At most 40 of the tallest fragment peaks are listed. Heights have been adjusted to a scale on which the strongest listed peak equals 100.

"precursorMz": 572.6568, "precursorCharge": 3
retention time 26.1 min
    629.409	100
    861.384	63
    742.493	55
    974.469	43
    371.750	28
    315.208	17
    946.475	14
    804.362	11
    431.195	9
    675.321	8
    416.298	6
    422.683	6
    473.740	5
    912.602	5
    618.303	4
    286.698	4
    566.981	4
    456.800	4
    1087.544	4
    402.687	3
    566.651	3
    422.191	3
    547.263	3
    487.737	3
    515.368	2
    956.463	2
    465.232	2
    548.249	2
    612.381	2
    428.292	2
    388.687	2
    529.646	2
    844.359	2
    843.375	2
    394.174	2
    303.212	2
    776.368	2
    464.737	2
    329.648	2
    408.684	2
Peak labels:
- y2 +KR, 303.212
- y3 +L, 416.298
- y4 +V, 515.368
- y5++ +G, 286.698
- y6 +G, 629.409
- y6++, 315.208
- y7 +I, 742.493
- y7++, 371.750
- y8++ +I, 428.292
- y9 +G, 912.602
- y9++, 456.800
- y15+++, 529.646
- b4, 547.263
- b5 +A, 618.303
- b6 +G, 675.321
- b7 +E, 804.362
- b7++, 402.687
- b8 +G, 861.384
- b8++, 431.195
- b9 +I, 974.469
- b9++, 487.737
- b10 +I, 1087.544
- y6-NH3, 612.381
- b6-NH3++, 329.648
- b7-NH3++, 394.174
- b8-H2O, 843.375
- b8-NH3, 844.359
- b8-H2O++, 422.191
- b8-NH3++, 422.683
- b9-H2O, 956.463
- a7, 776.368
- a9, 946.475
- parent-H2O+++, 566.651
- parent-NH3+++, 566.981
Assignment: ERFNAGEGIIGGVLKR
Chance of being right: 99%
Mods: none; Chemical formula: C75H126N24O22; Calculated monoisotopic mass: 1714.9479 Da; Explained intensity: 97%; Cleavages seen: 12 of 15; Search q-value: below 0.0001; Order taken from the database: R2-N4, K15-R16

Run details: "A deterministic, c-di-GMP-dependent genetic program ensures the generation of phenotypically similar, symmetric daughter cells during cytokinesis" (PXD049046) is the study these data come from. Species: Myxococcus xanthus. Sample conditions: material: cells; treatment: biotin 100 µM and cephalexin 35 µg/ml; time: 4 h; medium: 1% CTT liquid medium; extract: streptavidin enrichment of biotinylated proteins, on-bead tryptic digest. Digestion was done with trypsin. The instrument was Orbitrap Exploris 480, and the fragmentation method was HCD.